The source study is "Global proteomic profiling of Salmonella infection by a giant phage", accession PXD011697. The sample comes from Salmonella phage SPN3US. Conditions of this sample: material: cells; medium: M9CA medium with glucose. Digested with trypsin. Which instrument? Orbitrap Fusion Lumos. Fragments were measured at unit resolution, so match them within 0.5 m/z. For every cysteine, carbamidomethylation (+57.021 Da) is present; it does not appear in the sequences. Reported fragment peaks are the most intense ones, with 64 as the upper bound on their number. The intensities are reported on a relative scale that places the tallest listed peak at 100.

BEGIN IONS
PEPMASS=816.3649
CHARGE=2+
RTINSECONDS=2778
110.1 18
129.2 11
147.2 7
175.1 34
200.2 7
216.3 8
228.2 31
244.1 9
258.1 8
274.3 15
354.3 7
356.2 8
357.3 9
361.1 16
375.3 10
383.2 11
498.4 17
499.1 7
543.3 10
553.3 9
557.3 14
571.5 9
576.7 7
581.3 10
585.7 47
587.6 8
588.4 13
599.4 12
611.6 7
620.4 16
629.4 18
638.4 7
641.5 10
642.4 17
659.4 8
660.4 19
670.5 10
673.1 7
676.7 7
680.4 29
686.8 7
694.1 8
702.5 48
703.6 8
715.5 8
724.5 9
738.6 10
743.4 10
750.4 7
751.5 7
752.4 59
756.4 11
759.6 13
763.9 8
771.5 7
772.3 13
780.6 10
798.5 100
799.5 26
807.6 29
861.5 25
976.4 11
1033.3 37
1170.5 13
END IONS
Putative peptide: LNFSHGDYAEHGQ[Deamidated]R
Certainty: 0.98
PTMs: deamidation on Q13
Mass error: +1.7 ppm
Explained intensity: 40%
Backbone bonds with an ion: 9 of 13
Precursor neutral mass: 1630.715 Da
Ion assignments: 585.7 y10(2+), 1033.3 y9, 175.1 y1, 228.2 b2, 680.4 y6-18, 807.6 p-18(2+), 861.5 y7, 110.1 imm(H), 629.4 y11(2+), 498.4 y4, 361.1 y3, 1170.5 y10, 599.4 b5, 976.4 y8, 375.3 b3, 581.3 b5-18, 357.3 b3-18, 571.5 a5, 576.7 y10-18(2+), 200.2 a2, 771.5 b7, 638.4 b6-18